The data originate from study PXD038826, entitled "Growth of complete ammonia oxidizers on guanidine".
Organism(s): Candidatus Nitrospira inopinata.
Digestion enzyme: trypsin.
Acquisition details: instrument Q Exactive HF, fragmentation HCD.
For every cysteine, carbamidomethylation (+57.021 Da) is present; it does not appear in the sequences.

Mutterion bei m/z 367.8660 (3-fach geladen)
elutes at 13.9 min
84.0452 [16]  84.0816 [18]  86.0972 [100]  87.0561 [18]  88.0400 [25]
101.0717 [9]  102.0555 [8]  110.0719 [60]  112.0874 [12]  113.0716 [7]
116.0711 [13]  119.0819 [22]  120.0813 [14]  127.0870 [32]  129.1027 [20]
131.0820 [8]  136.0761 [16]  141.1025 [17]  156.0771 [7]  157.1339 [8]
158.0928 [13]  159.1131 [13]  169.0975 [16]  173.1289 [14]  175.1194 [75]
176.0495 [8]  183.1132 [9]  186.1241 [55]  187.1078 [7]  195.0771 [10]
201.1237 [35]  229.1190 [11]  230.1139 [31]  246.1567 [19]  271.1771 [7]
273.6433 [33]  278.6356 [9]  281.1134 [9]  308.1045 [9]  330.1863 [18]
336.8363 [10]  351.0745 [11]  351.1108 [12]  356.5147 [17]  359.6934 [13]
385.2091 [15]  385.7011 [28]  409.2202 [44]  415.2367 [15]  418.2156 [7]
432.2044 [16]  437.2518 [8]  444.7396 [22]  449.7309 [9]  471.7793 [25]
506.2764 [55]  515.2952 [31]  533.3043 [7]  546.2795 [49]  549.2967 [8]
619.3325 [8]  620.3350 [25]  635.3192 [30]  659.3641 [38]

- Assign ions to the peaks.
  84.0452 immonium Q-NH3, 86.0972 immonium L/I, 87.0561 a(1), 101.0717 immonium Q, 110.0719 immonium H, 112.0874 immonium R-NH3, 136.0761 immonium Y, 158.0928 y(1)-NH3, 173.1289 int(VT-CO), 175.1194 y(1), 183.1132 int(VT-H2O), 186.1241 a(2), 201.1237 int(VT), 230.1139 int(TQ), 246.1567 y(2), 273.6433 y(4)^2, 330.1863 y(5)^2, 385.7011 y(6)-NH3^2, 409.2202 y(3), 444.7396 y(7)^2, 546.2795 y(4), 659.3641 y(5)

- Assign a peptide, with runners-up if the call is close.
  NVTQLHYAR (prob. 99%)

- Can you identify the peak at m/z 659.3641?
  The peak at m/z 659.3641 is the ion y(5), which here means the last 5 residues (LHYAR), charge 1+.

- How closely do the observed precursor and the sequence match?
  The m/z calculates to 367.8648, so the error is +3.2 ppm.

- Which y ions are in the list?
  y1, y2, y3, y4, y5 and y7.

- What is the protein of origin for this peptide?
  Phosphomethylpyrimidine synthase (thiC, A0A0S4KUR0), residues 149 to 157.